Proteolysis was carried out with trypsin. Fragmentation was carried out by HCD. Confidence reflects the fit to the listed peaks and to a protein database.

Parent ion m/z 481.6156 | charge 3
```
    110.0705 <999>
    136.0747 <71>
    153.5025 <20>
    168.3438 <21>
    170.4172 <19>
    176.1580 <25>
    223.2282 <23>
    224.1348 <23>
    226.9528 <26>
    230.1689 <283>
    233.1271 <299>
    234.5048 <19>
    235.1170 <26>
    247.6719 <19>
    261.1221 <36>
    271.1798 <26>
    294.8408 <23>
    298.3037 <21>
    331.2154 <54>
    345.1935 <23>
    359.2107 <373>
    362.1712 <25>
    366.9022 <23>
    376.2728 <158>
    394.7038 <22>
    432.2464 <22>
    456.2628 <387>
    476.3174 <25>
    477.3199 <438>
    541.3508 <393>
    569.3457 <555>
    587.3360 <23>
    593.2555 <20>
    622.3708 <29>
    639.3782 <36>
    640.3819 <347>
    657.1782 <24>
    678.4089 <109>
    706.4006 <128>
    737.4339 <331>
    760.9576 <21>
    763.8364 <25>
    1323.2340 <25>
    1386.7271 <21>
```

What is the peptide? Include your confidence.
[+229.1629]-EPIHPYTK[+229.1629], 0.99

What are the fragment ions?
110.0705: immonium H, 569.3457: b3, 477.3199: y2, 541.3508: a3, 456.2628: b2, 359.2107: b1, 640.3819: y3, 737.4339: y4, 233.1271: internal-PY-CO, 230.1689: tag ion, 376.2728: y1, 706.4006: b4, 678.4089: a4, 136.0747: immonium Y, 331.2154: a1, 261.1221: internal-PY, 622.3708: y3-H2O, 235.1170: internal-HP, 362.1712: internal-PYT

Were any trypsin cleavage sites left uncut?
None present.